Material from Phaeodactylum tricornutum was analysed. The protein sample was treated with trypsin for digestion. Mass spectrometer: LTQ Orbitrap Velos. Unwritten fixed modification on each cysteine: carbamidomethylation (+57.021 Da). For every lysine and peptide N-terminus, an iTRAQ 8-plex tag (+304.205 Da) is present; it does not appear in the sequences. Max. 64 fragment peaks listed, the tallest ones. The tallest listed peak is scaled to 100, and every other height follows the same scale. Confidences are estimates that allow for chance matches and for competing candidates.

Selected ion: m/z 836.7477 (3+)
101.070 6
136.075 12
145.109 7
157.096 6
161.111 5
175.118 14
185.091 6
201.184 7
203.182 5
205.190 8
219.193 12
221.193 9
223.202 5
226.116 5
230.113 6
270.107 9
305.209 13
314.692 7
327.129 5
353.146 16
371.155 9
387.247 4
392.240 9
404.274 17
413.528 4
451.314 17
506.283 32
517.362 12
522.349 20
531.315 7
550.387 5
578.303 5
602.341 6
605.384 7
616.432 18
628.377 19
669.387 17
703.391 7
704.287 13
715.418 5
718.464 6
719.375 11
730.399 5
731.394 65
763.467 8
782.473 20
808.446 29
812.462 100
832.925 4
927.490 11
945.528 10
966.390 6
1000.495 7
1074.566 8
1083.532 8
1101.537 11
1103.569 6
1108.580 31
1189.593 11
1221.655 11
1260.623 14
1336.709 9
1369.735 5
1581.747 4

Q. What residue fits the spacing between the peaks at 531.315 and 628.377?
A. The step is 97.062; proline (P) has residue mass 97.053 and matches it.

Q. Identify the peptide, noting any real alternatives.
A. SNPQPGDTFADFDPSPSGLVR
Confidence in the match: 99%

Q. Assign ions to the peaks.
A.
175.118	y1 +R
531.315	y5
628.377	y6 +P
314.692	y6^2
715.418	y7 +S
812.462	y8 +P
927.490	y9 +D
1074.566	y10 +F
1189.593	y11 +D
1260.623	y12 +A
392.240	b1 +S
506.283	b2 +N
731.394	b4 +PQ
1000.495	b7 +PGD
1101.537	b8 +T
1581.747	b12
1083.532	b8-H2O
157.096	int PS-CO
185.091	int PS
226.116	int PQ
270.107	int PGD
371.155	int PGDT
101.070	imm Q